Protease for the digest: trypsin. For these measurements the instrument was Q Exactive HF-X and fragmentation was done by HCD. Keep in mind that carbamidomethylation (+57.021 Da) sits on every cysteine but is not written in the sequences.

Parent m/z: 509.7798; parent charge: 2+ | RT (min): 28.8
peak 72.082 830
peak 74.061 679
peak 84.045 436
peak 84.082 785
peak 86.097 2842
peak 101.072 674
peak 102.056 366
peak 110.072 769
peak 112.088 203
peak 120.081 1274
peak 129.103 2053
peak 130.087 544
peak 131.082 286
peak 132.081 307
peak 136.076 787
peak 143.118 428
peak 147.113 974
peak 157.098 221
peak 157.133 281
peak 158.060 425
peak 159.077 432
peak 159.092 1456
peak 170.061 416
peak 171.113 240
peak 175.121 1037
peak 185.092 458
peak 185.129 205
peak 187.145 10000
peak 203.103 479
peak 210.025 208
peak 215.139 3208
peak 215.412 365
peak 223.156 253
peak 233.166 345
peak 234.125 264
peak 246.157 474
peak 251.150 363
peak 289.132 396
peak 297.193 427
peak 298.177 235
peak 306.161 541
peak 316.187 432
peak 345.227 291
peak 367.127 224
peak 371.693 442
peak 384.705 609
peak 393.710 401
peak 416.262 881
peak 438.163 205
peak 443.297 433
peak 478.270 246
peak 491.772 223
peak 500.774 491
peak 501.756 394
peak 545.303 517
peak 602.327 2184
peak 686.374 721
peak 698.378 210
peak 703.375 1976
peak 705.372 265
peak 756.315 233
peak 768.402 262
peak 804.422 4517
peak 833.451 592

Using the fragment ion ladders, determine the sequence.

Precursor: m/z 509.7798; charge: 2+; neutral mass: 1017.545 Da.

Beginning at water plus a proton (19.018), read the y ions from the C-terminus:
y1 175.121: +156.103 = R
y2 246.157: +71.036 = A
y3 345.227: +99.070 = V
y4 416.262: +71.035 = A
y5 545.303: +129.041 = E
y6 602.327: +57.024 = G
y7 703.375: +101.048 = T
y8 804.422: +101.047 = T
Step from the last y ion to MH+: 214.13 = a gap, perhaps L/I + T

b series | from N-terminus | start H+ (1.007):
b2 215.139: +214.132 = a gap, perhaps L/I + T
b3 316.187: +101.048 = T

The steps fix (214.132 Da)TTGEAVAR, where a mass stands for residues that they leave open.

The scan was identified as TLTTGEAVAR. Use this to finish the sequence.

214.132 Da is TL, whose residues add up to 214.132.
Calculated mass 1017.545 Da; observed 1017.545 Da.

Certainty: very strong
Identified fragments: 187.145 (a2) | 804.422 (y8) | 215.139 (b2) | 86.097 (imm L/I) | 602.327 (y6) | 703.375 (y7) | 175.121 (y1) | 416.262 (y4) | 72.082 (imm V) | 74.061 (a1) | 545.303 (y5) | 500.774 (parent-H2O(2+)) | 203.103 (internal-TT) | 246.157 (y2) | 185.092 (internal-TT-H2O) | 84.045 (imm E-H2O) | 159.077 (internal-TG) | 316.187 (b3) | 143.118 (internal-AV-CO) | 393.710 (y8-H2O(2+)) | 102.056 (imm E) | 345.227 (y3) | 131.082 (internal-TG-CO) | 171.113 (internal-AV) | 298.177 (b3-H2O) | 112.088 (imm R-NH3)